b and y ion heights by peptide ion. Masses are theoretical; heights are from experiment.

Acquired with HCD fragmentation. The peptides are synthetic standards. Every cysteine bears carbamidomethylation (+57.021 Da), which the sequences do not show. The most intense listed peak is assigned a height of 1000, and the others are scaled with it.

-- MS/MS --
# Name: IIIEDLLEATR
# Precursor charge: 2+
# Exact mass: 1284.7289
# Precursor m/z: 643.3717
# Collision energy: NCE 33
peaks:
175.119, Intensität 69 "y1"
227.175, Intensität 384 "b2"
276.167, Intensität 30 "y2"
340.259, Intensität 29 "b3"
347.204, Intensität 94 "y3"
469.302, Intensität 8 "b4"
476.246, Intensität 130 "y4"
530.288, Intensität 6 "y9++"
584.329, Intensität 35 "b5"
589.330, Intensität 157 "y5"
697.413, Intensität 11 "b6"
702.414, Intensität 218 "y6"
817.441, Intensität 359 "y7"
946.484, Intensität 543 "y8"
1059.568, Intensität 1000 "y9"
1172.652, Intensität 81 "y10"

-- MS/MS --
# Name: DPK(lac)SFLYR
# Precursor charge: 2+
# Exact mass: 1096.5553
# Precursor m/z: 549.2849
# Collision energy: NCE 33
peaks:
175.119, Intensität 215 "y1"
213.087, Intensität 43 "b2"
338.182, Intensität 135 "y2"
343.187, Intensität 8 "y5++"
413.203, Intensität 253 "b3"
443.245, Intensität 25 "y6++"
451.266, Intensität 133 "y3"
491.771, Intensität 377 "y7++"
500.235, Intensität 27 "b4"
598.335, Intensität 256 "y4"
647.304, Intensität 9 "b5"
685.367, Intensität 1000 "y5"
760.388, Intensität 14 "b6"
885.483, Intensität 416 "y6"
982.536, Intensität 14 "y7"

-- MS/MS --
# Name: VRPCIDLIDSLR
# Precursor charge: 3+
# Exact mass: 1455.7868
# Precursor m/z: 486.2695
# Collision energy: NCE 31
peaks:
175.119, Intensität 450 "y1"
256.177, Intensität 241 "b2"
257.134, Intensität 60 "b4++"
288.203, Intensität 130 "y2"
302.177, Intensität 34 "y5++"
313.676, Intensität 35 "b5++"
371.189, Intensität 187 "b6++"
375.235, Intensität 442 "y3"
427.731, Intensität 41 "b7++"
484.273, Intensität 10 "b8++"
490.262, Intensität 1000 "y4"
513.260, Intensität 297 "b4"
601.316, Intensität 28 "y10++"
603.346, Intensität 510 "y5"
626.344, Intensität 103 "b5"
679.366, Intensität 6 "y11++"
716.430, Intensität 239 "y6"
741.371, Intensität 748 "b6"
831.457, Intensität 179 "y7"
854.455, Intensität 367 "b7"
967.539, Intensität 8 "b8"
1104.572, Intensität 5 "y9"

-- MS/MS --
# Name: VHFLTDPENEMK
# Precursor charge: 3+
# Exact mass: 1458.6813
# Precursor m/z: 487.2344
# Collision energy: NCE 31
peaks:
147.113, Intensität 556 "y1"
237.135, Intensität 770 "b2"
261.123, Intensität 11 "y4++"
278.153, Intensität 277 "y2"
299.671, Intensität 55 "b5++"
357.184, Intensität 75 "b6++"
374.171, Intensität 1000 "y6++"
384.203, Intensität 692 "b3"
407.196, Intensität 33 "y3"
497.287, Intensität 222 "b4"
521.239, Intensität 390 "y4"
527.254, Intensität 3 "b9++"
591.775, Intensität 20 "b10++"
598.335, Intensität 58 "b5"
650.281, Intensität 257 "y5"
713.362, Intensität 419 "b6"
747.334, Intensität 568 "y6"
810.414, Intensität 49 "b7"